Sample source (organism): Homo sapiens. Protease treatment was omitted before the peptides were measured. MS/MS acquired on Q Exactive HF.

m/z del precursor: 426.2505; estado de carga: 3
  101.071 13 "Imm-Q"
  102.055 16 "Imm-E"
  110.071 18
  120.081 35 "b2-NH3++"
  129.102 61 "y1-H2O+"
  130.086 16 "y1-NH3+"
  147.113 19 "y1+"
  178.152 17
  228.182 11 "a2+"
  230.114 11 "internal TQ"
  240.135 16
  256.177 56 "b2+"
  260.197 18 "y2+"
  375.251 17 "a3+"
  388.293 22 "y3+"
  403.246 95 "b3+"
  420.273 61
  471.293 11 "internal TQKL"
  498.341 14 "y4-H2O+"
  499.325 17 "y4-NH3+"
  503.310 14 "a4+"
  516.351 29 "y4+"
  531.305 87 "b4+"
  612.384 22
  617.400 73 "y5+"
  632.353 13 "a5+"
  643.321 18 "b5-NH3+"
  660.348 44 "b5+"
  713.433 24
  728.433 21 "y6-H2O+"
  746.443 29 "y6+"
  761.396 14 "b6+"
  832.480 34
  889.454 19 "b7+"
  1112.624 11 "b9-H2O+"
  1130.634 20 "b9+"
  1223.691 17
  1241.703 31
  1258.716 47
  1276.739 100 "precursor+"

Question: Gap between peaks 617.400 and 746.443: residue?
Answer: The spacing of 129.043 matches glutamate (E), whose residue mass is 129.043.

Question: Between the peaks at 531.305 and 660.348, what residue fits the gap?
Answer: Peak-to-peak difference 129.043; matches glutamate (E), residue mass 129.043.

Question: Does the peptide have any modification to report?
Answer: No, none.

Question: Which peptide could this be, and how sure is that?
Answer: RVFQETQKLK 0.99

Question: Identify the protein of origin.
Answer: Small ribosomal subunit protein uS15m (MRPS15, P82914), residues 212 to 221.

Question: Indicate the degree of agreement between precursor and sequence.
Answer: From the calculated m/z, 426.2506, an error of -0.2 ppm follows.

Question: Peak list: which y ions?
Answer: y1, y2, y3, y4, y5 and y6.